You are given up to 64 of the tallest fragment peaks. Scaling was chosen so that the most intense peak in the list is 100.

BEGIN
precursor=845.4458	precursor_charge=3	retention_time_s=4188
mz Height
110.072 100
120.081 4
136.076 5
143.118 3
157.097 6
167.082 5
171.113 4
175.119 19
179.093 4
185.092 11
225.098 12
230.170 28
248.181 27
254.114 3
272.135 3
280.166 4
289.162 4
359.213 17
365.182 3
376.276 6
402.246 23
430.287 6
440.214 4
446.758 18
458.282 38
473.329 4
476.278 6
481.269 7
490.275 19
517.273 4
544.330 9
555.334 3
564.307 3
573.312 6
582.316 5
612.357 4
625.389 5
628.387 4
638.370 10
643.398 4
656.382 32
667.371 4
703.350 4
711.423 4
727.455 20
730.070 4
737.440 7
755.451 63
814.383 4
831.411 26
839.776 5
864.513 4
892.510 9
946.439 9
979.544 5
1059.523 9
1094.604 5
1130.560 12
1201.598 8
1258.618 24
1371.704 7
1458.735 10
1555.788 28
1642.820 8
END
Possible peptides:
1. [TMT6plex]-EVPTVHSPSLGAALDQWDINR | 0.99
Calculated mass: 2533.3128 Da; Mass error: +1.1 ppm; Matched intensity: 86%; Organism: Synechococcus elongatus; Neutral mass: 2533.316 Da; Order not fixed by the main ion series: none
Peak labels: imm(H) = 110.072, LG-CO internal = 143.118, SP-CO internal = 157.097, SP-H2O internal = 167.082, LG internal = 171.113, y1 = 175.119, SP internal = 185.092, HS internal = 225.098, intact tag = 230.170, y2-NH3 = 272.135, y2 = 289.162, b1 = 359.213, y3 = 402.246, a2 = 430.287, b6++ = 446.758, b2 = 458.282, b7-H2O++ = 481.269, b7++ = 490.275, y4 = 517.273, b3 = 555.334, b9-H2O++ = 573.312, b9++ = 582.316, a4 = 628.387, b4-H2O = 638.370, b4 = 656.382, b11++ = 667.371, y5 = 703.350, a5 = 727.455, b5-H2O = 737.440, b5 = 755.451, y6-NH3 = 814.383, y6 = 831.411, parent-NH3+++ = 839.776, a6 = 864.513, b6 = 892.510, y7 = 946.439, b7 = 979.544, y8 = 1059.523, y9 = 1130.560, y10 = 1201.598, y11 = 1258.618, y12 = 1371.704, y13 = 1458.735, y14 = 1555.788, y15 = 1642.820

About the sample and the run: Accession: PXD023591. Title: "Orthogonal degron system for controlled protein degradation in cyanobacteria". The sample is from Synechococcus elongatus PCC 7942 = FACHB-805. Sample details: strain: PCC 7942; method: TMT labelling, nanoLC-MS/MS Q Exactive HF-X, HCD DDA; mixed conditions: uninduced, 2 h induced, 4 h induced degron system (3 replicates each). The protease used was trypsin.